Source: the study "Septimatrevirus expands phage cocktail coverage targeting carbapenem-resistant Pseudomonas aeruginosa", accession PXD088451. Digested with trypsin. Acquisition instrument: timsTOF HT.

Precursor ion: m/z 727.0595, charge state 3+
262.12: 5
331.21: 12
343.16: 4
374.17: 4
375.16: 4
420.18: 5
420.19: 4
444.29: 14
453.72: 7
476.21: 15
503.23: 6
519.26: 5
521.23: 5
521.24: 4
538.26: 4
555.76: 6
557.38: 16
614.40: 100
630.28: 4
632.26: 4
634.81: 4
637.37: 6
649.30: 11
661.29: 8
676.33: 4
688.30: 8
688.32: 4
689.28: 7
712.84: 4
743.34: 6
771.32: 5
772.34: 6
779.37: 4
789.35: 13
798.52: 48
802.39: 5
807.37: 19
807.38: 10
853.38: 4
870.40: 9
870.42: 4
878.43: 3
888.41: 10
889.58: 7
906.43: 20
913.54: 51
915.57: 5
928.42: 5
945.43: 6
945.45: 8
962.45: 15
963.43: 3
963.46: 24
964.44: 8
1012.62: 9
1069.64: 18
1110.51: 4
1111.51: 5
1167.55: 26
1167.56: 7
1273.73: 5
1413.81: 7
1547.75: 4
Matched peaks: 331.21: y3 +GVR, 444.29: y4 +L, 557.38: y5 +L, 614.40: y6 +G, 798.52: y8 +AL, 913.54: y9 +D, 1012.62: y10 +V, 1069.64: y11 +G, 1273.73: y13 +GF, 637.37: y13++, 420.18: b4, 521.24: b5 +T, 649.30: b6 +Q, 807.37: b8 +GT, 906.43: b9 +V, 963.46: b10 +G, 1167.55: b12 +FG, 503.23: b5-H2O, 789.35: b8-H2O, 945.45: b10-H2O, 1547.75: b16-H2O, 779.37: a8, 262.12: internal GFG, 343.16: internal GVDA
Ranking: {"QSGFTQGTVGFGVDALGLLGVR": "99%"}
Theoretical neutral mass: 2178.1433 Da
Peptide ends: one end was not made by the enzyme
Residues the ladder does not order: Q1-F4, G7-T8, A15-L16, G20-R22